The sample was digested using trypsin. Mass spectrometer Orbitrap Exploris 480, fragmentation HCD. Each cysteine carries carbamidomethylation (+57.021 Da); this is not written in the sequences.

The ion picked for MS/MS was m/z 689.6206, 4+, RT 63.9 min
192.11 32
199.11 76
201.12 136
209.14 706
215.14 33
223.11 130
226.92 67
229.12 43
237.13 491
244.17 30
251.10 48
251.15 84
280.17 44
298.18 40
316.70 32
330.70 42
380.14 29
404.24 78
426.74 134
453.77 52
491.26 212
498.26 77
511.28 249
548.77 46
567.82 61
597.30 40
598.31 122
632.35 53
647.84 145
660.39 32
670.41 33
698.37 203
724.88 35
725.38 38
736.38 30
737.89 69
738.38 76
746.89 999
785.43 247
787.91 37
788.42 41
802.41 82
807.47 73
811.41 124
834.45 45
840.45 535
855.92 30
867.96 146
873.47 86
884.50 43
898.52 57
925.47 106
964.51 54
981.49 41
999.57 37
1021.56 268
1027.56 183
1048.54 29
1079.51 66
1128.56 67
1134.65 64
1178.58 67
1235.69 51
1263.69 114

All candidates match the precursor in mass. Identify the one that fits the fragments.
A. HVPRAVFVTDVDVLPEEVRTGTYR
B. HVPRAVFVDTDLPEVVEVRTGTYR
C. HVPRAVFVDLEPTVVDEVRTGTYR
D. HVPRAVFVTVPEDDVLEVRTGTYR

HVPRAVFVDLEPTVVDEVRTGTYR, labeled C.

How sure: 0.99
Peak identities:
199.11,int PT
201.12,int TV
209.14,a2
229.12,int DL
237.13,b2
280.17,int PTV-H2O
298.18,int PTV
330.70,b6^2+
404.24,b7^2+
426.74,y7^2+
453.77,b8^2+
491.26,y8^2+
498.26,y13^3+
511.28,b9^2+
548.77,y9^2+
567.82,b10^2+
597.30,y5
598.31,y10^2+
632.35,b11^2+
647.84,y11^2+
660.39,b6
670.41,int PRAVFV
698.37,y12^2+
736.38,y6-NH3
737.89,y13-H2O^2+
738.38,y13-NH3^2+
746.89,y13^2+
802.41,y14-H2O^2+
807.47,b7
811.41,y14^2+
840.45,y22^3+
867.96,y15^2+
873.47,y23^3+
925.47,y16^2+
1021.56,b9
1048.54,y18^2+
1079.51,y9-NH3
1134.65,b10
1178.58,y10-NH3
1235.69,a11
1263.69,b11